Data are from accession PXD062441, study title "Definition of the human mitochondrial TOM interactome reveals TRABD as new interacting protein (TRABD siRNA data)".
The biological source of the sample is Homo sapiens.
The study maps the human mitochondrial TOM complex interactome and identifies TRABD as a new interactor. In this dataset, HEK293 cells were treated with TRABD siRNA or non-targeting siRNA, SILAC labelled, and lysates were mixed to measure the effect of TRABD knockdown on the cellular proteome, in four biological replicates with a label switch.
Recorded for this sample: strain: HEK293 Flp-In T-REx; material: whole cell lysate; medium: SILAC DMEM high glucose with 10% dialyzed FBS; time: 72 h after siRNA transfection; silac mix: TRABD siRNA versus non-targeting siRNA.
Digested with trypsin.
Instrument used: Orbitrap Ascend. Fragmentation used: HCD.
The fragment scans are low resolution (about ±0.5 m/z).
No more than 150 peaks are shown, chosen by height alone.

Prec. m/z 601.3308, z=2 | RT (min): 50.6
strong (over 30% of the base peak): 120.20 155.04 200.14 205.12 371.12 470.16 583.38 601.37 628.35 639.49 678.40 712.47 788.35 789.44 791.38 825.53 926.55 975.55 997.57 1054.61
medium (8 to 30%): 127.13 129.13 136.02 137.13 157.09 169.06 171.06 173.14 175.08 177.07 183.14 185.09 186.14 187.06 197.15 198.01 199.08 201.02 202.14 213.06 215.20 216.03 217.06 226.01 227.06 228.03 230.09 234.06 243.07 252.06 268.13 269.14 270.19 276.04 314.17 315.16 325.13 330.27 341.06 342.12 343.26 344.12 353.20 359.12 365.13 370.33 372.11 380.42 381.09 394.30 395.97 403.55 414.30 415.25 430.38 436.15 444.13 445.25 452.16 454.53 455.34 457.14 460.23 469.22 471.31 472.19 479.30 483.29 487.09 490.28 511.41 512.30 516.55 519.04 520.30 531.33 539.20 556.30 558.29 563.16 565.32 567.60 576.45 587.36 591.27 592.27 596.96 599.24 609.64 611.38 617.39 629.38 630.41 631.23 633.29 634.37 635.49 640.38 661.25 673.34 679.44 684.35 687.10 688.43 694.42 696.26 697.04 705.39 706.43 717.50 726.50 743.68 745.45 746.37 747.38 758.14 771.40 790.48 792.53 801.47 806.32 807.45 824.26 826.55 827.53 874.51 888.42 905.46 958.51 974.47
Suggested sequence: FGATLEIVTDK(+8) (99%)
PTMs: a heavy SILAC label on K11; Chemical formula: C48[13C]6H88N10[15N]2O18; Monoisotopic mass: 1200.6482 Da; Precursor error: -0.9 ppm; Explained intensity: 23%; Backbone bonds with an ion: 10 of 10; Source protein: Eukaryotic peptide chain release factor subunit 1 (ETF1, P62495); Location: 385-395; Order not shown by the fragments: none
Peak annotations:
ion	m/z
y6	712.47
b2	205.12
y7	825.53
y10	1054.61
y8	926.55
y5	583.38
y4	470.16
y9	997.57
y1	155.04
y3	371.12
a2	177.07
parent-H2O 2+	592.27
y2	270.19
y1-H2O	137.13
y7 iso1	826.55
b5	490.28
y3-H2O	353.20
y4 iso1	471.31